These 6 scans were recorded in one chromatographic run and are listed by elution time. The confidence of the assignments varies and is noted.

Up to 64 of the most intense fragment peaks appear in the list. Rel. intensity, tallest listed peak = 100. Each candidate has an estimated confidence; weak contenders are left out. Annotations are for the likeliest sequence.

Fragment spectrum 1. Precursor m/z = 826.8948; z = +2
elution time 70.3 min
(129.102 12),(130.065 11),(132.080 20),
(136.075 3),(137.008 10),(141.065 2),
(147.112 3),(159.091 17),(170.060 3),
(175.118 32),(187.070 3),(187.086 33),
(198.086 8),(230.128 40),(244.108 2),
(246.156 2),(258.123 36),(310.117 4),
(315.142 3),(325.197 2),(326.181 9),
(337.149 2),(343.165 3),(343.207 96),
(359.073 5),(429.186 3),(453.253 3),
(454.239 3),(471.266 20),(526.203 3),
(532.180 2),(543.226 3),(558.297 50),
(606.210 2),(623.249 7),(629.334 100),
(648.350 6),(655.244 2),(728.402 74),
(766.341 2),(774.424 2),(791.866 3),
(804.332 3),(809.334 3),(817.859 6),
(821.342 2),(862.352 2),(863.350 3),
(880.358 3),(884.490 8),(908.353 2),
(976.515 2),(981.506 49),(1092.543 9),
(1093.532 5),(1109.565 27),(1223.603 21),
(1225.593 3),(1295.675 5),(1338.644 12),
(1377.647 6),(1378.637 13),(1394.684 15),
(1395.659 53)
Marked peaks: y1 175.12, y2 246.16, y3 343.21, y4 471.27, y5 558.30, y6 629.33, y7 728.40, y9 884.49, y13 1338.64, y14 1395.66, b2 258.12, b3 315.14, b4 429.19, b5 543.23, y3-H2O 325.20, y3-NH3 326.18, y4-H2O 453.25, y4-NH3 454.24, y10-H2O 981.51, y11-H2O 1092.54, y11-NH3 1093.53, y14-H2O 1377.65, y14-NH3 1378.64, b5-NH3 526.20, b9-NH3 908.35, a2 230.13, internal WG 244.11, immonium W 159.09
Call: AWGNNQ(-17.03)DGVVASQPAR (70%)

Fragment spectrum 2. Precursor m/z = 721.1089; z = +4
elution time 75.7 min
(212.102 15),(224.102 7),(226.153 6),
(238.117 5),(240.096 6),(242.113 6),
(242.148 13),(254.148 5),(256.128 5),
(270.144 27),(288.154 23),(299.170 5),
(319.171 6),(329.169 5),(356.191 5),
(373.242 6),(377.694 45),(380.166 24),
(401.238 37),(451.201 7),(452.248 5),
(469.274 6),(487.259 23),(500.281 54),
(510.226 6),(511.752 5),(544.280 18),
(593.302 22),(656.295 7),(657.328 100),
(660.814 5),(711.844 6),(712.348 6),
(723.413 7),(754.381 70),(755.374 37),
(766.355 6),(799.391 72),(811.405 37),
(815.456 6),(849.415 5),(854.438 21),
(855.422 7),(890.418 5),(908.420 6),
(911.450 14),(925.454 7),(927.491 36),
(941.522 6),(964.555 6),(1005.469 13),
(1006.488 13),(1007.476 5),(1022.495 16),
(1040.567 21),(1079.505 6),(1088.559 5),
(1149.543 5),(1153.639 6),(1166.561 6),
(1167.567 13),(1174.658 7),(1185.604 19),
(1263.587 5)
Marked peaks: y3 319.17, y5 487.26, y6 544.28, y7 657.33, y7^2 329.17, y8 754.38, y8^2 377.69, y9 811.41, y11 1022.50, y11^2 511.75, y12 1079.51, y14 1263.59, y15^2 660.81, b3 299.17, b4 356.19, b7 656.30, b9 854.44, b10 911.45, b13 1166.56, y10-NH3 908.42, y11-NH3 1005.47, y20-H2O^2 849.42, b13-NH3 1149.54, internal PN 212.10, internal GPS-H2O 224.10, internal GPT-H2O 238.12, internal GPS 242.11, internal P(+15.99)K 242.15, internal VGP 254.15, internal GPT 256.13, internal PTGPV 452.25, internal PSGPNG 510.23
Call: GP(+15.99)KGENGVVGPTGPVGAAGPSGPNGPP(+15.99)GPAGSR (70%)

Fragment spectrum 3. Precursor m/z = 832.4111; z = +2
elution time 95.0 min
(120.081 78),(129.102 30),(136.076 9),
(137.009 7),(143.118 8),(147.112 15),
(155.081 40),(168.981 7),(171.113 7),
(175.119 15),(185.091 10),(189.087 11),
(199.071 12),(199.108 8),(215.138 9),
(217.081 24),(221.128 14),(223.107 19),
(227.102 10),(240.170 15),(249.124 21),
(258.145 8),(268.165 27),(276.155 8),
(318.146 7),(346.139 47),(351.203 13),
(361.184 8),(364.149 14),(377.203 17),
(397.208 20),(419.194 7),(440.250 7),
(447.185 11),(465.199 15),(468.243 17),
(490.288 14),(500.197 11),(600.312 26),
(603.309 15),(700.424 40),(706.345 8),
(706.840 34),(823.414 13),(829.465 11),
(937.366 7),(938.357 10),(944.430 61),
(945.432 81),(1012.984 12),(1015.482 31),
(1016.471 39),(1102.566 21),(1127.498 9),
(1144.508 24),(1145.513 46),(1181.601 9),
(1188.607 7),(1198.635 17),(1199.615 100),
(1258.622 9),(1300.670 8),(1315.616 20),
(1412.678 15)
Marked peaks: y1 147.11, y2 276.16, y3 377.20, y4 490.29, y6 700.42, y7 829.47, y10 1102.57, y11 1199.62, y11^2 600.31, y12 1300.67, b2 217.08, b3 364.15, b4 465.20, y1-H2O 129.10, y2-H2O 258.15, y11-H2O 1181.60, b2-H2O 199.07, b3-H2O 346.14, b4-H2O 447.19, a2 189.09, internal PSGQ(+0.98)E 500.20, immonium F 120.08
Call: DTFTPSGQ(+0.98)EPILTEK (95%)
Elemental formula: C73H114N16O28 | Error: +5.3 ppm | Share of listed intensity explained: 41% | Backbone bonds with an ion: 10 of 14 | Order taken from the database: D1-T2, S6-Q8, P10-I11

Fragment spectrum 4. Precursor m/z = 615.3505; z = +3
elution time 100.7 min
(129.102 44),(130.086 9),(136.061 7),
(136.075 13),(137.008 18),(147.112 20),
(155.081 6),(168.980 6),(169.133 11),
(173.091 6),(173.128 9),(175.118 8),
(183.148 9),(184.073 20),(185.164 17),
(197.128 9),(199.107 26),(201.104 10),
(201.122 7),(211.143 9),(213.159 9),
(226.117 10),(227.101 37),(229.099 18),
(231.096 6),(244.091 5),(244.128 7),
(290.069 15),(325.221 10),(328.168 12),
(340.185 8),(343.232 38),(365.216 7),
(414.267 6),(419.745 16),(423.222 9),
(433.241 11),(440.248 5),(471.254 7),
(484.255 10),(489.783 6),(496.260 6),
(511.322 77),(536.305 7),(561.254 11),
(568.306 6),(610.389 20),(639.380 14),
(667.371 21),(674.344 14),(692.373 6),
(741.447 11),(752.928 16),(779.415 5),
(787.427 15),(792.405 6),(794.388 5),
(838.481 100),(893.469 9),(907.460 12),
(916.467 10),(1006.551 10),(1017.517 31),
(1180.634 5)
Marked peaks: y1 147.11, y3 343.23, y4 414.27, y5 511.32, y6 610.39, y8 838.48, y8^2 419.75, y11 1180.63, y14^2 752.93, b2 211.14, b3 340.19, b5 536.31, b9 1006.55, y1-H2O 129.10, y1-NH3 130.09, y3-H2O 325.22, a2 183.15, internal PV-CO 169.13, internal PV 197.13, internal PE-CO 199.11, internal PM-CO 201.10, internal PE 227.10, internal PM 229.10, internal N(+0.98)Q 244.09, internal KN(+0.98) 244.13, internal VPM 328.17, internal VPAP 365.22, internal PEPV 423.22, internal PVKN(+0.98) 440.25, internal VKN(+0.98)Q 471.25, internal PMVPA 496.26, internal PVKN(+0.98)Q 568.31, internal PVKN(+0.98)QV 667.37
Call: IPEPVKN(+0.98)QVPMVPAPVK (75%); IPEPVKNQ(+0.98)VPMVPAPVK (20%)
Same sequence; the site is what is uncertain.

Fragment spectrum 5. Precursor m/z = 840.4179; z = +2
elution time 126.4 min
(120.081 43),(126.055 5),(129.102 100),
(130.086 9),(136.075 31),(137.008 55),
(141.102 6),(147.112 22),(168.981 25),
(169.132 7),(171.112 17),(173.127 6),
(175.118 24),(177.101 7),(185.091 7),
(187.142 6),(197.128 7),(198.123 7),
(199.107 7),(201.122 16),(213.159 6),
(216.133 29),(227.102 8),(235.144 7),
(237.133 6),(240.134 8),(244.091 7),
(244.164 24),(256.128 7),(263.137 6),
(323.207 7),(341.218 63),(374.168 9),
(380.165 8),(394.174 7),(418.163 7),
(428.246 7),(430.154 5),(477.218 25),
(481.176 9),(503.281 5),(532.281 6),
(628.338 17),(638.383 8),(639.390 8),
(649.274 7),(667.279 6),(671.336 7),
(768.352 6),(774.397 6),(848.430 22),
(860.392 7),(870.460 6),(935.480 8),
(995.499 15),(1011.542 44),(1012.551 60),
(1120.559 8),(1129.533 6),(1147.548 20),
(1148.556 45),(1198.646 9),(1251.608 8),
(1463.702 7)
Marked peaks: y1 147.11, y2 244.16, y3 341.22, y4 428.25, y13 1463.70, b2 216.13, b11 1251.61, y1-H2O 129.10, y1-NH3 130.09, y3-H2O 323.21, b2-H2O 198.12, b2-NH3 199.11, immonium F 120.08
Call: KSENSKNQSTFSPPK as its M+1 isotope (40%); KSENSKN(+0.98)QSTFSPPK (10%); KSEN(+0.98)SKNQSTFSPPK (5%)
Either deamidation, or the instrument picked a heavier isotope.

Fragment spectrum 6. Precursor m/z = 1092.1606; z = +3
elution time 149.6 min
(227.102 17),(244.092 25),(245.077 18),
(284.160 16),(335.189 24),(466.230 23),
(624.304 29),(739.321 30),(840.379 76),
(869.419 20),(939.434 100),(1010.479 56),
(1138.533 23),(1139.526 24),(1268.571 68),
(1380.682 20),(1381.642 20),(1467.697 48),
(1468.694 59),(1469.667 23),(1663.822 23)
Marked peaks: y3 335.19, y4 466.23, y6 624.30, y7 739.32, y8 840.38, y9 939.43, y10 1010.48, y11 1138.53, y13 1380.68, y14 1467.70, y16 1663.82, b2 244.09, internal EP 227.10, internal PVS 284.16, y14+i 1468.69
Call: DQEPTTDMSKQDSFPVSLEQAVTDSAMTSK as its M+1 isotope (35%); DQEPTTDMSKQDSFPVSLEQ(+0.98)AVTDSAMTSK (20%); DQEPTTDMSKQ(+0.98)DSFPVSLEQAVTDSAMTSK (10%); DQ(+0.98)EPTTDMSKQDSFPVSLEQAVTDSAMTSK (10%)

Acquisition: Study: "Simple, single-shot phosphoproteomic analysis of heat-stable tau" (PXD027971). The study covers Macaca mulatta and Rattus norvegicus. Sample details: material: dorsolateral prefrontal cortex; time: 15.5 years of age; age group: young; extract: heat-stable fraction, total lysate (unenriched). The peptides result from digestion with trypsin. Instrument of acquisition: Q Exactive.